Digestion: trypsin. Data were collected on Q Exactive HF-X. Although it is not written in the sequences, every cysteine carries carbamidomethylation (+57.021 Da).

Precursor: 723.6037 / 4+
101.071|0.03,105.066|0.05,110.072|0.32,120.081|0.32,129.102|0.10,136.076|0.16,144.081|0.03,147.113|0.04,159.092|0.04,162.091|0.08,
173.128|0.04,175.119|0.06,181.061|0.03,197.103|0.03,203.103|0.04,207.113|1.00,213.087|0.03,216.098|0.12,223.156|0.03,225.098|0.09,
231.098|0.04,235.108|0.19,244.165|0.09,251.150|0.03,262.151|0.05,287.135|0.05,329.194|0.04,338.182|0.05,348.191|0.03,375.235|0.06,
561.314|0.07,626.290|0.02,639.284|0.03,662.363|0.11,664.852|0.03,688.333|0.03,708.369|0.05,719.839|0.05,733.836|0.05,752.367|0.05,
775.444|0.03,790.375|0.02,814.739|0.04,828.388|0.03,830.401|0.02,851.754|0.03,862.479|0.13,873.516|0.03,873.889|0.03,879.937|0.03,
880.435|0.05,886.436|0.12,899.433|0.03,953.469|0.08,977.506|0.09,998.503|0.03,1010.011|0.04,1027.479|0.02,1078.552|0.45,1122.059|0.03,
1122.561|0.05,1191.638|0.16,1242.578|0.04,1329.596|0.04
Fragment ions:
175.119: y1 +R
262.151: y2 +S
375.235: y3 +L
561.314: y4 +W
662.363: y5 +T
775.444: y6 +L
862.479: y7 +S
977.506: y8 +D
1078.552: y9 +T
1191.638: y10 +I
664.852: y11++ +H
708.369: y12++ +S
830.401: y14++ +ED
879.937: y15++ +V
953.469: y16++ +F
1010.011: y17++ +I
1122.059: y19++ +SH
814.739: y21+++ +AQ
886.436: y23+++ +SQ
235.108: b2 +SF
207.113: a2
197.103: int(SH-CO)
216.098: int(SQ)
223.156: int(HI-CO)
225.098: int(SH)
251.150: int(HI)
287.135: int(SQA)
338.182: int(SHI)
101.071: Q immonium
110.072: H immonium
120.081: F immonium
159.092: W immonium
880.435: y15++ M+1
1122.561: y19++ M+1
Possible peptides:
  SFSQAQSHIFVEDSHITDSLTWLSR - firm
PTMs: none | Molecular formula: C128H191N35O42 | Mass error: -1.0 ppm | Share of listed intensity explained: 76% | Backbone bonds with an ion: 19 of 24 | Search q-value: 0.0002 | Stretches of unproven order: S1-F2, S3-Q4, A5-Q6, S7-H8, E12-D13